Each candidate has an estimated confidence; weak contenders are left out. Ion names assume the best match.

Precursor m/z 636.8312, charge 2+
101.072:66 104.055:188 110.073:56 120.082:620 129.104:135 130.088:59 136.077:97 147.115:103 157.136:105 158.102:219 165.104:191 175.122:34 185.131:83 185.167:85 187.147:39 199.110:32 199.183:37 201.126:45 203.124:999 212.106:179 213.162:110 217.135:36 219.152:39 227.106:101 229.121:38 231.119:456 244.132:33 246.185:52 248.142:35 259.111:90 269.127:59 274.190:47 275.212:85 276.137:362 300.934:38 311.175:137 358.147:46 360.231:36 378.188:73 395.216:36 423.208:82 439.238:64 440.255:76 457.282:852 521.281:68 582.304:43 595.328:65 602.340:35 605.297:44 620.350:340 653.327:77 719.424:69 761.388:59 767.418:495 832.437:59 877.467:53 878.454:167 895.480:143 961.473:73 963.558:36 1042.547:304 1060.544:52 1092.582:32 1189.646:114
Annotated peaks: {"147.115": "y1 +K", "246.185": "y2 +V", "360.231": "y3 +N", "457.282": "y4 +P", "620.350": "y5 +Y", "767.418": "y6 +F", "895.480": "y7 +Q", "1042.547": "y8 +F", "231.119": "b2 +MV", "378.188": "b3 +F", "653.327": "b5 +QF", "129.104": "y1-H2O", "130.088": "y1-NH3", "440.255": "y4-NH3", "878.454": "y7-NH3", "203.124": "a2", "212.106": "internal PN", "248.142": "internal FQ-CO", "276.137": "internal FQ", "311.175": "internal PNV", "423.208": "internal FQF", "101.072": "Imm-Q", "104.055": "Imm-M", "120.082": "Imm-F", "136.077": "Imm-Y"}
Best match: MVFQFYPNVK (confidence 0.99)
Formula: C62H89N13O14S
Calculated mass: 1271.6373 Da
Error: +8.3 ppm
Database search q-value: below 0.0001
Measured neutral mass: 1271.648 Da
Order taken from the database: M1-V2

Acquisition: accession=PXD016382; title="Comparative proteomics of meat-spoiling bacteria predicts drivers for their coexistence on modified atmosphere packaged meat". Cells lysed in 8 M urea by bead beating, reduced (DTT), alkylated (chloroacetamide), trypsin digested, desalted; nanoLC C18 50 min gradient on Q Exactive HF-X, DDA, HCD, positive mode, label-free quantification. Sample conditions: material: bacterial cells; medium: meat simulation medium; time: exponential growth phase. The protein sample was treated with trypsin for digestion. The peptide ions were fragmented by HCD; the mass spectrometer was Q Exactive HF-X.